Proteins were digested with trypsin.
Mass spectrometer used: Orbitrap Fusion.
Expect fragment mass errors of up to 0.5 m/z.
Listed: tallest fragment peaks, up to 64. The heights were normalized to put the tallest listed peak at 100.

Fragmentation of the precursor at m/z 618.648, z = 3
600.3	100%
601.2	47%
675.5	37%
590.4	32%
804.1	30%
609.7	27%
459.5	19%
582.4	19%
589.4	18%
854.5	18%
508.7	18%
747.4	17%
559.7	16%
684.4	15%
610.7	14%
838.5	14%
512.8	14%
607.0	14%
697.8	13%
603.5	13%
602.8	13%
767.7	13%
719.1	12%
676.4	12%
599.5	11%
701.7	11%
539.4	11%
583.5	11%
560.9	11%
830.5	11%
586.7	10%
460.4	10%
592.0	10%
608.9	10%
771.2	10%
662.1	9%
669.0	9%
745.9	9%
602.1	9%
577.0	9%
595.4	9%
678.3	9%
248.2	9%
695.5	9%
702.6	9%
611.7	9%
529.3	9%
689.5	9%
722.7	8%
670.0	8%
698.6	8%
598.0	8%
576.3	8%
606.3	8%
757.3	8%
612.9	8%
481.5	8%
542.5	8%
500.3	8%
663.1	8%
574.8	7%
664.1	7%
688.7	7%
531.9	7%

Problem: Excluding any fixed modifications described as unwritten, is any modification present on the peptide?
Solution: No reportable modification.

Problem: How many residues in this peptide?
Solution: 15 residues in total.

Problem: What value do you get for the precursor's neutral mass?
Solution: Taking the proton mass 1.00728 off the m/z and then multiplying by 3 gives 1852.922 Da.

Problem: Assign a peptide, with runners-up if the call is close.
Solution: KEENLSEWYSQVITK - 99%

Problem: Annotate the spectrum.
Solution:
* 248.2 = y2
* 508.7 = b8++
* 512.8 = y8++
* 590.4 = b9++
* 675.5 = y6
* 676.4 = y6 13C
* 697.8 = b11++
* 747.4 = b12++
* 804.1 = b13++
* 830.5 = b7
* 838.5 = y7
* 854.5 = b14++ or y14-H2O++

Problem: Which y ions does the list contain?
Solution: y2, y6, y7 and y8.

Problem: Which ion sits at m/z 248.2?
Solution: What appears at m/z 248.2 is y2, namely the last 2 residues (TK), charge 1+.